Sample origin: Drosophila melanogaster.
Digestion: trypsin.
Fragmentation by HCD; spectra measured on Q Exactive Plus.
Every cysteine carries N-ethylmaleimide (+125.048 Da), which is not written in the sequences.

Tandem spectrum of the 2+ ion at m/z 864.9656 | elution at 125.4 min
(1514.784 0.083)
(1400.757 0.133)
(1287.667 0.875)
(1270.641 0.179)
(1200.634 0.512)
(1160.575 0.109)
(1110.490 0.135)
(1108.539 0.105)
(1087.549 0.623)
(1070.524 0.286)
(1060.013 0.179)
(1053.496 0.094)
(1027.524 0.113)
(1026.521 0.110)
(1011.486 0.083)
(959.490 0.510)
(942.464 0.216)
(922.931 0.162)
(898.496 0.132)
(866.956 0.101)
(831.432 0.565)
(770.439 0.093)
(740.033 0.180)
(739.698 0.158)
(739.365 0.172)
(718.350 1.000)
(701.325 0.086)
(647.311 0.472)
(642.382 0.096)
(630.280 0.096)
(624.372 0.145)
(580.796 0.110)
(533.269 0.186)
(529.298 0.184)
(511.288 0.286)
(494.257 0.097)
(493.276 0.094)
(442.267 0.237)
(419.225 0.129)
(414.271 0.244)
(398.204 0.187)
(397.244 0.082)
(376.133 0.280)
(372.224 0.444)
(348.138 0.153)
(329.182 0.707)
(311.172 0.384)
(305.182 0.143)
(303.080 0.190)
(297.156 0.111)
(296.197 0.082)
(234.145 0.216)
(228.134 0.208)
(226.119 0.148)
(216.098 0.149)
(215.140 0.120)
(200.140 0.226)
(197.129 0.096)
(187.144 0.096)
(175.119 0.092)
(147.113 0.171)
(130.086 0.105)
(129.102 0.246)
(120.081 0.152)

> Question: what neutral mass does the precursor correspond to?
Taking the proton mass 1.00728 off the m/z and then multiplying by 2 gives 1727.917 Da.

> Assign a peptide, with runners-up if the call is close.
ITNLSLQQLANNNASK (99%)

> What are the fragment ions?
129.102,y1-H2O
130.086,y1-NH3
147.113,y1
187.144,a2
197.129,b2-H2O
200.140,internal NL-CO
215.140,b2
216.098,internal TN
228.134,internal NL
234.145,y2
305.182,y3
311.172,b3-H2O
329.182,b3
414.271,a4
419.225,y4
442.267,b4
511.288,b5-H2O
529.298,b5
533.269,y5
624.372,b6-H2O
630.280,y6-NH3
642.382,b6
647.311,y6
701.325,y7-NH3
718.350,y7
770.439,b7
831.432,y8
898.496,b8
942.464,y9-NH3
959.490,y9
1070.524,y10-NH3
1087.549,y10
1200.634,y11
1270.641,y12-NH3
1287.667,y12
1400.757,y13
1514.784,y14